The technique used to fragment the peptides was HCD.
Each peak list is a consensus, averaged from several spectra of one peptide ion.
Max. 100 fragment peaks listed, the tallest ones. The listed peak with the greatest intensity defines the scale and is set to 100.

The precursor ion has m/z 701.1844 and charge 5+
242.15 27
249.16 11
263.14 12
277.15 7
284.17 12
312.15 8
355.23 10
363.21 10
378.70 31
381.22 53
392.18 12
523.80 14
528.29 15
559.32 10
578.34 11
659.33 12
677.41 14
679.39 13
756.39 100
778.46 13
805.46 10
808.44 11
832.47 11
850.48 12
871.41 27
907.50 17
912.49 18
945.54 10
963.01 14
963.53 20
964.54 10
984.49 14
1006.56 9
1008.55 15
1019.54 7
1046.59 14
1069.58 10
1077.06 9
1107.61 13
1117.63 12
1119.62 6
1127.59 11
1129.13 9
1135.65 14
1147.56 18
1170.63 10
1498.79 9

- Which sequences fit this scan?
  LQLIHASSLTALTDITPRPQVVYLDPMFPHK, probability 99%

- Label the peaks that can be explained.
  y6 at 756.39; y3 at 381.22; y6++ at 378.70; b2 at 242.15; y7 at 871.41; y16++ 13C at 963.53; y9 at 1147.56; y15++ at 912.49; y4 at 528.29; y8 at 984.49; y16++ at 963.01; b10-H2O at 1046.59; b10-H2O++ at 523.80; PRPQVV internal at 677.41; b11 at 1135.65; YLD internal at 392.18; b8 at 850.48; b11-H2O at 1117.63; VY internal at 263.14; y2 at 284.17; y5 at 659.33; PRPQV internal at 578.34; YL-CO internal at 249.16; b8-H2O at 832.47; y19++ at 1127.59; y3-H2O at 363.21; b9-H2O at 945.54; b11-H2O++ at 559.32; b3 at 355.23; b19-NH3++ at 1006.56; y18++ at 1077.06; YL internal at 277.15; y17++ at 1019.54

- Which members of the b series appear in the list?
  b2, b3, b8 and b11.

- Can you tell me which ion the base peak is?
  m/z 756.39 = y6; the last 6 residues (PMFPHK), charge 1+.

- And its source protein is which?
  Ribosomal RNA small subunit methyltransferase J (rsmJ, P68567), residues 147 to 177.

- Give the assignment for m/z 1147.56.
  That peak, m/z 1147.56, is y9: the last 9 residues (YLDPMFPHK), charge 1+.